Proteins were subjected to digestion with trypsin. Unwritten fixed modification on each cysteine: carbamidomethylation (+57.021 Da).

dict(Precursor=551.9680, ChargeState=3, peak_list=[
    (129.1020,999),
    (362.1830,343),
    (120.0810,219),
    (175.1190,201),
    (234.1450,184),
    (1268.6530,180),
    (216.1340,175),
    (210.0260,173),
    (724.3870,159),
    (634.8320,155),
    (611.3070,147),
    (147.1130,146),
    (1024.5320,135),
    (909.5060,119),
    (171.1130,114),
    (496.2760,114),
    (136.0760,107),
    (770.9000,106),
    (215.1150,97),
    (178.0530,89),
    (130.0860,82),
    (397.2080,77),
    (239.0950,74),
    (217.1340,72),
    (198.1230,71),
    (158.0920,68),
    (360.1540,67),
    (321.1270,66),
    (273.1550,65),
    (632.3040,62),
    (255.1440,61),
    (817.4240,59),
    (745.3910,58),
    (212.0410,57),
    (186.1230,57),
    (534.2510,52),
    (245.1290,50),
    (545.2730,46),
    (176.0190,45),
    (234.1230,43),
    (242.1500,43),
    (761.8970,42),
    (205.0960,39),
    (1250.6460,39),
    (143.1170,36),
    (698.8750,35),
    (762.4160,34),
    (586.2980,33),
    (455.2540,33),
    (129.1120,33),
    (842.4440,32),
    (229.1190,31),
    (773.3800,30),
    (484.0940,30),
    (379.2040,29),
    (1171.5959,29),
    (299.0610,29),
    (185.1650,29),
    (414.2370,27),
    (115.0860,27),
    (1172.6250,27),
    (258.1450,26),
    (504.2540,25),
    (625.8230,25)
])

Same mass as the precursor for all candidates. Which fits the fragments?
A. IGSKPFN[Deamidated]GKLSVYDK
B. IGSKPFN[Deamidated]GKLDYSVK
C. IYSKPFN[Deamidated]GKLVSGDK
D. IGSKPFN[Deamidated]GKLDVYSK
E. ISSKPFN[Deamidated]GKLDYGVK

D = IGSKPFN[Deamidated]GKLDVYSK. Per candidate, the matched b and y ions number 16 for A, 17 for B, 2 for C, 19 for D and 2 for E.

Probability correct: 0.99
Peaks accounted for: 120.0810 immonium F; 129.1020 y1-H2O; 130.0860 y1-NH3; 136.0760 immonium Y; 143.1170 a2; 147.1130 y1; 171.1130 b2; 186.1230 internal GK; 216.1340 y2-H2O; 217.1340 internal PF-CO; 229.1190 internal LD; 234.1450 y2; 242.1500 b5^2; 245.1290 internal PF; 255.1440 internal GSK-H2O; 258.1450 b3; 273.1550 internal GSK; 360.1540 internal PFN[Deamidated]; 397.2080 y3; 414.2370 internal N[Deamidated]GKL; 455.2540 y8^2; 496.2760 y4; 504.2540 y9-NH3^2; 545.2730 internal PFN[Deamidated]GK; 586.2980 y10^2; 611.3070 y5; 625.8230 y11-H2O^2; 634.8320 y11^2; 698.8750 y12^2; 724.3870 y6; 745.3910 b7; 761.8970 y14-H2O^2; 770.9000 y14^2; 909.5060 y8; 1024.5320 y9; 1171.5959 y10; 1250.6460 y11-H2O; 1268.6530 y11